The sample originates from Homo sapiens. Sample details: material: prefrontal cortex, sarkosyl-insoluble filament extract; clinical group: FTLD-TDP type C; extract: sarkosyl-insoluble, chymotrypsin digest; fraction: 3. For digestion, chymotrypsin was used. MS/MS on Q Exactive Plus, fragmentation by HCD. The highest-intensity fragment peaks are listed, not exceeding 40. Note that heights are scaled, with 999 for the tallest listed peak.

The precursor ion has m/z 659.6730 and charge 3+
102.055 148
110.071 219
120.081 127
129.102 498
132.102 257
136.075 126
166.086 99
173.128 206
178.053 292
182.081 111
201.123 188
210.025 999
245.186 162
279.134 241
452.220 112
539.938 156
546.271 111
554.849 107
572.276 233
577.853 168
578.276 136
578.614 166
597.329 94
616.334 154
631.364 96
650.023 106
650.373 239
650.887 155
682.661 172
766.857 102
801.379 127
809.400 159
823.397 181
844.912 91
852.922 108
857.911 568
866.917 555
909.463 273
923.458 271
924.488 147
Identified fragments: y(1) = 132.102 | y(2) = 245.186 | y(15)++ = 924.488 | b(7)++ = 452.220 | b(12)++ = 766.857 | b(13)++ = 823.397 | b(14)++ = 866.917 | b(15)++ = 923.458 | b(14)-H2O++ = 857.911 | a(1) = 102.055
Putative peptide: ERTC(+57.02)EKVEERNTISLL - fairly high
Modified residues: carbamidomethylation on C4; Molecular formula: C81H141N25O30S; Share of listed intensity explained: 30%; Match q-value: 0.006; Source protein: Cytoplasmic dynein 1 heavy chain 1 (DYNC1H1, Q14204); Residues: 789-804; Species: Homo sapiens; Precursor neutral mass: 1975.997 Da